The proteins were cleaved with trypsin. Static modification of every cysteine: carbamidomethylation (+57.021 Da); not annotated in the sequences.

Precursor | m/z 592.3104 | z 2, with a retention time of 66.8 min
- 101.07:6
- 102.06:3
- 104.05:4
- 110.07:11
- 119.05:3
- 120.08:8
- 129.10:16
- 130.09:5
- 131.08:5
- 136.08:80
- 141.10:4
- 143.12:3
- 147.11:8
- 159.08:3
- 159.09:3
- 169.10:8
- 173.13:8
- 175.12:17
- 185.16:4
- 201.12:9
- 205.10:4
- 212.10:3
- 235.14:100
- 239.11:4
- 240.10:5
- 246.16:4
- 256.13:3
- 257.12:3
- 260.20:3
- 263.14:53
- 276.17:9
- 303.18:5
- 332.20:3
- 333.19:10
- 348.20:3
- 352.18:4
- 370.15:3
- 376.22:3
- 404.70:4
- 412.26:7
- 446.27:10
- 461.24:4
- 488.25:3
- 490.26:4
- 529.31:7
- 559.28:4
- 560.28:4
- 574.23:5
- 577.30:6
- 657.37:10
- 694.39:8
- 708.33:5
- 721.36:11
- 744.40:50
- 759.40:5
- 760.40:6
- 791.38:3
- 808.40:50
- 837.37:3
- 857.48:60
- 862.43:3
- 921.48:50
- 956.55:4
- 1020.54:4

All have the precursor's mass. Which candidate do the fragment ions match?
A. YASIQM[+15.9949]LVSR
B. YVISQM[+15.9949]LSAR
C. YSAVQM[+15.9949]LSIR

The answer is YVISQM[+15.9949]LSAR, option B. How many b and y ions match? 2 for A, 12 for B and 2 for C.

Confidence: 99%
Peak assignments: 235.14 (a(2)), 136.08 (imm(Y)), 857.48 (y(8)-CH4SO), 263.14 (b(2)), 808.40 (y(7)), 921.48 (y(8)), 744.40 (y(7)-CH4SO), 175.12 (y(1)), 721.36 (y(6)), 333.19 (y(3)), 657.37 (y(6)-CH4SO), 446.27 (y(4)), 201.12 (internal IS), 173.13 (internal IS-CO), 529.31 (y(5)-CH4SO), 101.07 (imm(Q)), 131.08 (internal SA-CO), 104.05 (imm(M)), 1020.54 (y(9)), 404.70 (y(7)²⁺), 461.24 (y(8)²⁺), 246.16 (y(2)), 352.18 (y(6)-H2O²⁺), 956.55 (y(9)-CH4SO), 791.38 (y(7)-NH3), 159.08 (internal SA), 376.22 (b(3))